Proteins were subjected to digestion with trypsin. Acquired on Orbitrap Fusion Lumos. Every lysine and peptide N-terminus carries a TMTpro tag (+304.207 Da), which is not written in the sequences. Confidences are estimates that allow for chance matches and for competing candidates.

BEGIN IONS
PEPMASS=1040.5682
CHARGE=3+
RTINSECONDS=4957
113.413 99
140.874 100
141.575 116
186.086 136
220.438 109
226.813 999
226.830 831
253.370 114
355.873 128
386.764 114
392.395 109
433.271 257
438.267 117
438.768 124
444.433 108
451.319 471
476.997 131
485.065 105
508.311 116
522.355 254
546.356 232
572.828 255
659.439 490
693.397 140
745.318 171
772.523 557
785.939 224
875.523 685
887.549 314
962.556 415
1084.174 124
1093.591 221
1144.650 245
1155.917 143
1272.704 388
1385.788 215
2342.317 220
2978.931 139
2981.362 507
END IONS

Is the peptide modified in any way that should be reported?
No modification to report.

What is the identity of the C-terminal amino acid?
Lysine, K.

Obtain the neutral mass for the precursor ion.
That works out to 3118.683 Da: (m/z − 1.00728) × 3.

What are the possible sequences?
QLLLDQEQINADEVIMSPQQAK (prob. 99%)

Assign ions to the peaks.
451.319 y1+; 522.355 y2+; 875.523 y5+; 438.267 y5++; 962.556 y6+; 1093.591 y7+; 433.271 b1+; 546.356 b2+; 659.439 b3+; 772.523 b4+; 887.549 b5+; 1144.650 b7+; 1272.704 b8+; 1385.788 b9+; 186.086 internal NA; 438.768 y5++ iso1